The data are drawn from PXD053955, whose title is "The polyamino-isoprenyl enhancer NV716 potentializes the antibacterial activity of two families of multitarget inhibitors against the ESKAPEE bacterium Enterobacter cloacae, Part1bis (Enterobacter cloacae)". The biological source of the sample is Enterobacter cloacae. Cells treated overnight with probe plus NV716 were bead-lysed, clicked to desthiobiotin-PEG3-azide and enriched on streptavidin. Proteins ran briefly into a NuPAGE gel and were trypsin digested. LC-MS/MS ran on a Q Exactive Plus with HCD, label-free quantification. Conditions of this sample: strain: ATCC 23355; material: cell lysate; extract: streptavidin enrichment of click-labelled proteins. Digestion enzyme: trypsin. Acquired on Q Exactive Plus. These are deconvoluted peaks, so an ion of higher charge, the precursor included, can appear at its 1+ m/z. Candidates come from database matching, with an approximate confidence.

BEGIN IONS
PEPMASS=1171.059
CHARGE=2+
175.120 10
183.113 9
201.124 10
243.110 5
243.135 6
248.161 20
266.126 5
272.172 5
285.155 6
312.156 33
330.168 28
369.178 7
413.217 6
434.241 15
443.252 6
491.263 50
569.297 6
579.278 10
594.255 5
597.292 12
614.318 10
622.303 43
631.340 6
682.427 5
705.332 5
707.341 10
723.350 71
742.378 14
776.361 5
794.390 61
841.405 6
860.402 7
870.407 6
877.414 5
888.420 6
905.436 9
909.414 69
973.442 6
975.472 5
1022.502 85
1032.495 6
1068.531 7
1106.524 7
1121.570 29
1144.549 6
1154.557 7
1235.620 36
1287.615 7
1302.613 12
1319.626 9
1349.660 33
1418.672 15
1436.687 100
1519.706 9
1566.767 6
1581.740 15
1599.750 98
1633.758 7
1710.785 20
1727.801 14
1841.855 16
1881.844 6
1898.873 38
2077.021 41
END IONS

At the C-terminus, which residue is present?
That is lysine (K).

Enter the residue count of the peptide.
21 residues in total.

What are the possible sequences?
1. LSELGNQYSNNVLDATMGWTK	99%

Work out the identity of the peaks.
b(2)-H2O 183.11
b(2) 201.12
internal NQ 243.11
internal EL 243.14
y(2) 248.16
internal LGN 285.16
b(3)-H2O 312.16
b(3) 330.17
internal LGNQ 413.22
y(3) 434.24
b(4) 443.25
y(4) 491.26
b(6)-NH3 597.29
b(6) 614.32
y(5) 622.30
y(6) 723.35
b(7) 742.38
y(7) 794.39
b(8)-NH3 888.42
b(8) 905.44
y(8) 909.41
y(9) 1022.50
b(10) 1106.52
y(10) 1121.57
y(11) 1235.62
b(12)-NH3 1302.61
b(12) 1319.63
y(12) 1349.66
y(13)-H2O 1418.67
y(13) 1436.69
y(14)-H2O 1581.74
y(14) 1599.75
y(15)-NH3 1710.79
y(15) 1727.80
y(16) 1841.86
y(17)-NH3 1881.84
y(17) 1898.87

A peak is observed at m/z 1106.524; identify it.
Ion b(10) is the peak at m/z 1106.524: the first 10 residues (LSELGNQYSN), charge 1+.

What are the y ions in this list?
y2, y3, y4, y5, y6, y7, y8, y9, y10, y11, y12, y13, y14, y15, y16 and y17.

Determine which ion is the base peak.
Ion: y(13). m/z: 1436.687. Corresponds to the last 13 residues (SNNVLDATMGWTK), charge 1+.

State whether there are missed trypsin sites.
No missed sites.